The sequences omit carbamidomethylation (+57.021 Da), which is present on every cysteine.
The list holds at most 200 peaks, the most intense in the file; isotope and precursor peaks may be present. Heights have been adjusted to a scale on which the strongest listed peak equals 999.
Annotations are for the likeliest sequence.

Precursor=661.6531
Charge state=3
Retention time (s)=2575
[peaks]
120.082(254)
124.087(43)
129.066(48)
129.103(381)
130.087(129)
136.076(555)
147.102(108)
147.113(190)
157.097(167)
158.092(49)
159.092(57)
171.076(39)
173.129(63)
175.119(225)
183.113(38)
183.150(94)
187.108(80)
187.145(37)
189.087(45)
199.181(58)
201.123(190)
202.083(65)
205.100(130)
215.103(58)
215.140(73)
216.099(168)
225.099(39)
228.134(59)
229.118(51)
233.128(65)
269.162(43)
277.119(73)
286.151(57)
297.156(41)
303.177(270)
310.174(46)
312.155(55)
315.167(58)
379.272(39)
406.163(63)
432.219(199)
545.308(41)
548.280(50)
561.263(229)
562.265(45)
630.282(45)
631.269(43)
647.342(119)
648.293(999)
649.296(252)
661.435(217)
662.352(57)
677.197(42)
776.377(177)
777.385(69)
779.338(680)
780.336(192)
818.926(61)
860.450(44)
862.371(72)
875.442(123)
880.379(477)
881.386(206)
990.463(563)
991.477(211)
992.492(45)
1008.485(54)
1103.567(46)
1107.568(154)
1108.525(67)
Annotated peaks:
120.082 F immonium
158.092 y1-17
175.119 y1
187.108 internal VD-28
187.145 internal IT-28
201.123 internal EV-28
215.103 internal VD
215.140 internal IT
229.118 internal EV
277.119 internal EF
286.151 y2-17
303.177 y2
315.167 b5-18^2
406.163 internal EFE
432.219 y3
561.263 y4
562.265 y4 13C
630.282 y5-18
631.269 y5-17
647.342 b5
648.293 y5
649.296 y5 13C
776.377 b6
777.385 b6 13C
779.338 y6
780.336 y6 13C
862.371 y7-18
875.442 b7
880.379 y7
881.386 y7 13C
990.463 b8
1103.567 b9
Top candidate: KIEFEEVDITMSEEQR, 0.99
Mods: none | Molecular formula: C84H135N21O32S | Matched intensity: 61% | Backbone bonds with an ion: 11 of 15 | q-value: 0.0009 | From protein: SH3 domain-binding glutamic acid-rich-like protein 2 (SH3BGRL2, Q9UJC5) | Residues: 31-46 | Taxon: Homo sapiens | Termini: one end was not made by the enzyme

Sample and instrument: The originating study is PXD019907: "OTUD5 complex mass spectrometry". Taxonomy: Homo sapiens. Sample details: strain: Hep3B; material: nuclear extract; genotype: stable Flag-OTUD5 overexpression; treatment: bait: Flag-OTUD5; medium: DMEM with 10% FBS; extract: anti-Flag M2 immunoprecipitation. Proteins were proteolysed with trypsin. Recorded with HCD fragmentation (instrument: Q Exactive HF).